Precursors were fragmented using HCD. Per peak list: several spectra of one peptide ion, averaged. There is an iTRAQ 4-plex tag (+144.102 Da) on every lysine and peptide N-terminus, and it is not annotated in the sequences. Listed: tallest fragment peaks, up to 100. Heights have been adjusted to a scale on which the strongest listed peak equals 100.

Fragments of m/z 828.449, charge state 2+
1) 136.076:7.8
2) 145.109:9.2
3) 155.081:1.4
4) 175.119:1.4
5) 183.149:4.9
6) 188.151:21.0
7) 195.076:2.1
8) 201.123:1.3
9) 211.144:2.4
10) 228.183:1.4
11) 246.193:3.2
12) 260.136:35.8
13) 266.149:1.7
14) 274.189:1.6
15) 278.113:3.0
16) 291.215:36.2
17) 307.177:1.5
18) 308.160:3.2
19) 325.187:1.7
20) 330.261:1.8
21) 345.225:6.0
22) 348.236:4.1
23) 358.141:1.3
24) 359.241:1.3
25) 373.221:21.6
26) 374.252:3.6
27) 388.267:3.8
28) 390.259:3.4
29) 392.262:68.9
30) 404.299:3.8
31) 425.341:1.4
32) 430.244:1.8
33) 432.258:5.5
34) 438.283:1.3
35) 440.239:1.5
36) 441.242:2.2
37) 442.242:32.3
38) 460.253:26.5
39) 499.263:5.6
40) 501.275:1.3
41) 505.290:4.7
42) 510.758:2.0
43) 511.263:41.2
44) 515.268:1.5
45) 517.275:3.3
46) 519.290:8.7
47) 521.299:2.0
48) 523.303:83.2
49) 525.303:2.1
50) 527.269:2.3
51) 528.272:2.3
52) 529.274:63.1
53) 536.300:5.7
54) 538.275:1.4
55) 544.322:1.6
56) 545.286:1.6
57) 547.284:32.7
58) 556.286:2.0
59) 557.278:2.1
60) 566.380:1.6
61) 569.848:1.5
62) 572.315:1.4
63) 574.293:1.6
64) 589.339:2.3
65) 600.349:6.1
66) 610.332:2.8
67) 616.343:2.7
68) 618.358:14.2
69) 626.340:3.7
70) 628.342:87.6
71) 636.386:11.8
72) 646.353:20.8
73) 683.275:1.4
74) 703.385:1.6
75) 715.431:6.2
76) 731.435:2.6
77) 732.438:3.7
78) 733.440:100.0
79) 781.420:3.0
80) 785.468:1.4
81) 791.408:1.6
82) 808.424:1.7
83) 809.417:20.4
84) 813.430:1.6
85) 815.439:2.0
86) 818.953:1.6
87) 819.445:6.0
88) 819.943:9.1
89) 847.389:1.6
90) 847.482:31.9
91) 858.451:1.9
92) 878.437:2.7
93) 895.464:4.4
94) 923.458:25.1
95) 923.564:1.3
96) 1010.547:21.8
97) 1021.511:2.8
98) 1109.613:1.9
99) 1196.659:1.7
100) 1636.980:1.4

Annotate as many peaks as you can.
733.440 = y5, 628.342 = b5-H2O, 523.303 = y3, 392.262 = y2, 529.274 = b4-H2O, 291.215 = y1, 260.136 = b1, 547.284 = b4, 442.242 = b3-H2O, 847.482 = y6, 460.253 = b3, 923.458 = b7, 1010.547 = y7, 373.221 = b2, 646.353 = b5, 809.417 = b6, 618.358 = a5, 636.386 = y4, 145.109 = tag ion, 819.943 = p-NH3^2+, 519.290 = a4, 136.076 = imm(Y), 715.431 = y5-H2O, 345.225 = a2, 819.445 = p-H2O^2+, 432.258 = a3, 183.149 = internal-PI-CO, 505.290 = y3-H2O, 895.464 = a7, 374.252 = y2-H2O, 781.420 = a6, 278.113 = internal-YN, 211.144 = internal-PI, 1109.613 = y8, 325.187 = internal-NPI, 274.189 = y1-NH3, 791.408 = b6-H2O, 201.123 = internal-IS

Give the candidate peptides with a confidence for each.
DISSVYNPIMTK
Probability: 99%

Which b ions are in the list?
b1, b2, b3, b4, b5, b6 and b7.

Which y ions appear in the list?
y1, y2, y3, y4, y5, y6, y7 and y8.

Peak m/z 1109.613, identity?
That's y8 at m/z 1109.613, in other words the last 8 residues (VYNPIMTK), charge 1+.